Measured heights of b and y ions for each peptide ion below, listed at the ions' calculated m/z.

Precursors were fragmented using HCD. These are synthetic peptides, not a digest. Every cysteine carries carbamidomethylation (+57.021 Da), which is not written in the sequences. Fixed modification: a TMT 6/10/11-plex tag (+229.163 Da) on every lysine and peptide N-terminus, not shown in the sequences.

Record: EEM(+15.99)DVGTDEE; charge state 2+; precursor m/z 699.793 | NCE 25
> 148.060; 280 <y1>
> 277.103; 260 <y2>
> 392.130; 170 <y3>
> 493.178; 60 <y4>
> 550.199; 150 <y5>
> 649.268; 60 <y6>
> 750.318; 410 <b4>
> 849.386; 999 <b5>
> 906.408; 260 <b6>
> 1007.455; 230 <b7>
> 1122.482; 380 <b8>

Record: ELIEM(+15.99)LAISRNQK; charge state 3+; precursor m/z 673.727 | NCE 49
> 359.213; 999 <b1>
> 376.276; 350 <y1>
> 387.743; 120 <y4++>
> 431.259; 30 <y5++>
> 472.297; 779 <b2>
> 487.801; 30 <y6++>
> 504.334; 120 <y2>
> 523.319; 40 <y7++>
> 579.861; 40 <y8++>
> 585.381; 400 <b3>
> 618.377; 170 <y3>
> 714.424; 390 <b4>
> 774.478; 10 <y4>
> 974.594; 20 <y6>
> 1045.632; 30 <y7>
> 1158.716; 20 <y8>

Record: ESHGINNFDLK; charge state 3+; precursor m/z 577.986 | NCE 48
> 292.156; 999 <b3++>
> 320.666; 709 <b4++>
> 359.213; 390 <b1>
> 376.276; 539 <y1>
> 377.208; 40 <b5++>
> 434.230; 100 <b6++>
> 446.245; 829 <b2>
> 489.360; 480 <y2>
> 491.251; 20 <b7++>
> 583.304; 240 <b3>
> 604.387; 220 <y3>
> 622.299; 20 <b9++>
> 640.325; 390 <b4>
> 751.455; 50 <y4>
> 753.409; 20 <b5>
> 865.498; 10 <y5>
> 867.452; 10 <b6>

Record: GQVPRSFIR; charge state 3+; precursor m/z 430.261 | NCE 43
> 175.119; 589 <y1>
> 287.192; 310 <b1>
> 288.203; 70 <y2>
> 384.240; 190 <b5++>
> 388.232; 80 <y6++>
> 415.250; 999 <b2>
> 427.756; 130 <b6++>
> 435.271; 70 <y3>
> 437.767; 20 <y7++>
> 501.290; 90 <b7++>
> 501.796; 50 <y8++>
> 514.319; 230 <b3>
> 522.303; 260 <y4>
> 775.457; 10 <y6>

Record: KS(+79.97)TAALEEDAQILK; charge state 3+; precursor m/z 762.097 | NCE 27
> 376.276; 779 <y1>
> 377.717; 230 <b2++>
> 428.241; 90 <b3++>
> 463.759; 240 <b4++>
> 489.360; 999 <y2>
> 499.278; 460 <b5++>
> 555.820; 490 <b6++>
> 602.444; 519 <y3>
> 620.341; 420 <b7++>
> 684.862; 370 <b8++>
> 742.376; 929 <b9++>
> 777.894; 549 <b10++>
> 801.540; 420 <y5>
> 841.924; 909 <b11++>
> 898.466; 869 <b12++>
> 916.567; 180 <y6>
> 955.008; 290 <b13++>
> 1045.609; 170 <y7>
> 1287.736; 90 <y9>
> 1530.858; 60 <y12>

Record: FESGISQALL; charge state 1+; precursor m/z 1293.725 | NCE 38
> 377.239; 330 <b1>
> 506.281; 579 <b2>
> 593.313; 360 <b3>
> 650.335; 999 <b4>
> 763.419; 450 <b5>
> 850.451; 330 <b6>
> 978.509; 390 <b7>
> 1049.547; 210 <b8>
> 1162.631; 40 <b9>

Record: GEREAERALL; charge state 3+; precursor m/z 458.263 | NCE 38
> 132.102; 966 <y1>
> 245.186; 266 <y2>
> 286.671; 733 <b3++>
> 287.192; 266 <b1>
> 351.193; 266 <b4++>
> 386.711; 366 <b5++>
> 401.227; 133 <y7++>
> 416.234; 799 <b2>
> 451.232; 999 <b6++>
> 472.324; 300 <y4>
> 479.277; 333 <y8++>
> 529.283; 100 <b7++>
> 543.799; 233 <y9++>
> 564.802; 33 <b8++>
> 601.367; 400 <y5>
> 672.404; 733 <y6>
> 801.446; 400 <y7>
> 901.458; 67 <b6>